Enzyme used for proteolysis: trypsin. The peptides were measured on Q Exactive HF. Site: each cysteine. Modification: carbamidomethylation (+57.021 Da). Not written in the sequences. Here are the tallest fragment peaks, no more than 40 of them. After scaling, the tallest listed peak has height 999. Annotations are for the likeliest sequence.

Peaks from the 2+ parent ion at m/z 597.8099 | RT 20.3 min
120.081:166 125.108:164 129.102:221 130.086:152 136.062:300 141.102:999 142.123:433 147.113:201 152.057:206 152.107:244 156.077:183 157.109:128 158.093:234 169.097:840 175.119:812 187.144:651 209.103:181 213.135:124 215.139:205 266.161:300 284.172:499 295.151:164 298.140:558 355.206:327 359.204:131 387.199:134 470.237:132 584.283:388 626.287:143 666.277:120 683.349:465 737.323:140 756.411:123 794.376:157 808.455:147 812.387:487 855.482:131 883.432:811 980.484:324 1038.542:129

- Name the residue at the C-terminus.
  Lysine (K)

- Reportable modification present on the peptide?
  No.

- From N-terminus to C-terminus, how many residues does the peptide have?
  Residue count: 11.

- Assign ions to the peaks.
  y1-18 129.102; y1-17 130.086; y1 147.113; a2 187.144; b2 215.139; y2-18 266.161; y2 284.172; PAE internal 298.140; y3 355.206; y4 470.237; y5 584.283; y6 683.349; y7-18 794.376; y7 812.387; y8 883.432; y9 980.484

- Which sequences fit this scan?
  LTPAEVNDAHK (confidence 0.99)

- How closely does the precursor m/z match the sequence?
  m/z (calc) = 597.8093; error = +1.0 ppm.

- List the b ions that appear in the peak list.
  b2.

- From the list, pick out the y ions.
  y1, y2, y3, y4, y5, y6, y7, y8 and y9.